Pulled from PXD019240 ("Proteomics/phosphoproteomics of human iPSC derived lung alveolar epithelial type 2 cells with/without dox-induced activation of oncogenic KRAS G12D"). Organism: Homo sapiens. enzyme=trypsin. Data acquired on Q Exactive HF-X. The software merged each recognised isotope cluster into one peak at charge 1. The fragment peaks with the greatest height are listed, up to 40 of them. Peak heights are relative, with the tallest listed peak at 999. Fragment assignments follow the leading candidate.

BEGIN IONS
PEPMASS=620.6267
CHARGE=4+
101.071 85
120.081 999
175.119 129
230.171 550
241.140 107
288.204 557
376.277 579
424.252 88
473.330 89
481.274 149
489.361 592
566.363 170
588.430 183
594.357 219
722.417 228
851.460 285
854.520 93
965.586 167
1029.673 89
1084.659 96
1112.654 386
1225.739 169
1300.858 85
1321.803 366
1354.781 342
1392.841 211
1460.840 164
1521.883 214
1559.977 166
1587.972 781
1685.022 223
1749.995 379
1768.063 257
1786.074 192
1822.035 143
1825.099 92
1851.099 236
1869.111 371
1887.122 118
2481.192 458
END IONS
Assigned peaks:
376.28: y1 +K(tmt)
489.36: y2 +L
588.43: y3 +V
424.25: b2 +(tmt)-GH
481.27: b3 +G
241.14: b3 2+
594.36: b4 +L
722.42: b5 +Q
851.46: b6 +E
1321.80: b8 +LK(tmt)
1392.84: b9 +A
1521.88: b10 +E
1750.00: b12 +LD
1869.11: y13-NH3
566.36: a4
101.07: immonium Q
230.17: whole tag
Best match: (tmt)-GHGLQELK(tmt)AELDAAVLK(tmt)
How sure: 99%
Molecular formula: C103[13C]12H194N25[15N]3O31
Monoisotopic mass: 2478.4778 Da
Mass error: -0.1 ppm
Matched intensity: 44%
Cleavages seen: 12 of 16
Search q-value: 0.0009
Protein: Putative GTP-binding protein 6 (GTPBP6, O43824)
Measured neutral mass: 2478.478 Da
Stretches of unproven order: G1-H2, L7-K8, L11-D12